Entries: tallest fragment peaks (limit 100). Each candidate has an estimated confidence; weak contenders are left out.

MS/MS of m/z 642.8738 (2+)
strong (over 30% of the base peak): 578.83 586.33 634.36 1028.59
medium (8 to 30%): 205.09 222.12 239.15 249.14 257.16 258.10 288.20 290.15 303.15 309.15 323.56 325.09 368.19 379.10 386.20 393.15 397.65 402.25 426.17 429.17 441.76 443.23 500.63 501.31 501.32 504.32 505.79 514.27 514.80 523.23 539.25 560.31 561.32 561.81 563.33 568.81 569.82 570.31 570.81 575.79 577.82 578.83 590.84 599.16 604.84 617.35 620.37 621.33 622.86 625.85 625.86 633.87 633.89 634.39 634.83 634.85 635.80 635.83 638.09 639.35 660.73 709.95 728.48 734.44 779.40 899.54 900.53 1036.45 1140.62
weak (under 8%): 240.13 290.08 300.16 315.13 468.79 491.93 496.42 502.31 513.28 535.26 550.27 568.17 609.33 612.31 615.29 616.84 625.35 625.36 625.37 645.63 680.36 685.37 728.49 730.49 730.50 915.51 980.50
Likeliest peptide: KQEGNKVVNRL
Assignment confidence: firm
Runners-up: none close
Modifications: none
Molecular formula: C54H97N19O17
Share of listed intensity explained: 38%
Cleavages seen: 9 of 10
Order not fixed by the main ion series: R10-L11
Ions assigned: {"239.15": "b2-H2O+", "240.13": "b2-NH3+", "257.16": "b2+", "288.20": "y2+", "386.20": "b3+", "402.25": "y3+", "429.17": "internal QEGN", "441.76": "y8-NH3++", "443.23": "b4+", "501.31": "y4+", "505.79": "y9-H2O++", "514.80": "y9++", "539.25": "b5-H2O+", "568.81": "b10-NH3++", "569.82": "y10-H2O++", "570.31": "y10-NH3++", "578.83": "y10++", "633.87": "precursor-H2O++", "634.36": "precursor-NH3++", "685.37": "b6+", "728.48": "y6+", "899.54": "y8+", "1028.59": "y9+"}

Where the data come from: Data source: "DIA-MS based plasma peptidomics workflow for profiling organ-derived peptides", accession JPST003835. Organism of origin: Mus musculus. Sample conditions: material: plasma; extract: endogenous peptide extract. No protease digestion was performed before the peptides were measured. Acquired on timsTOF HT.